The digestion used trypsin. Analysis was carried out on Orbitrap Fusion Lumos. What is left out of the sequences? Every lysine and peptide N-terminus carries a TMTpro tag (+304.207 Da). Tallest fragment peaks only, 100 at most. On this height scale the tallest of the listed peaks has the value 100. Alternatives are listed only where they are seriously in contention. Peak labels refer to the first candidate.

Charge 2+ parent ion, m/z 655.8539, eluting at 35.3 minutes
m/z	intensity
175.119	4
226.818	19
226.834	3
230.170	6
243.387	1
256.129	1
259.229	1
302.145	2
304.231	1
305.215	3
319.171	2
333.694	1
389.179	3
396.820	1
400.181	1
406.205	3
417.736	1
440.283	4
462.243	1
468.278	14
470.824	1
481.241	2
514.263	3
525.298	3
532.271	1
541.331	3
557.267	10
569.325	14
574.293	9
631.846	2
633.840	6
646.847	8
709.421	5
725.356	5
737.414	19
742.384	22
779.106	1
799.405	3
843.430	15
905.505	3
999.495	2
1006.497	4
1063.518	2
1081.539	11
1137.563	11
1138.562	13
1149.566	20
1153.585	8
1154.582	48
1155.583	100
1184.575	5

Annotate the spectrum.
y8 at 742.384, b4 at 737.414, y9 at 843.430, b2 at 569.325, b1 at 468.278, y6-NH3 at 557.267, y6 at 574.293, parent-H2O(2+) at 646.847, y8-NH3 at 725.356, a4 at 709.421, a1 at 440.283, y1 at 175.119, y4 at 406.205, y4-NH3 at 389.179, tag ion at 305.215, a2 at 541.331, b6 at 905.505, y3 at 319.171, internal PAPASG at 481.241, y3-NH3 at 302.145, internal PAS at 256.129, internal PASGS at 400.181

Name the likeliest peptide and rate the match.
YTPAPASGSR
Chance of being right: 0.99

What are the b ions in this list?
b1, b2, b4 and b6.

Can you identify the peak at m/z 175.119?
The peak at m/z 175.119 is assigned to y1, which represents the last residue (R), charge 1+.

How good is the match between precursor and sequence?
The m/z calculates to 655.8548, so the error is -1.4 ppm.

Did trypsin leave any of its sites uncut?
The peptide contains none.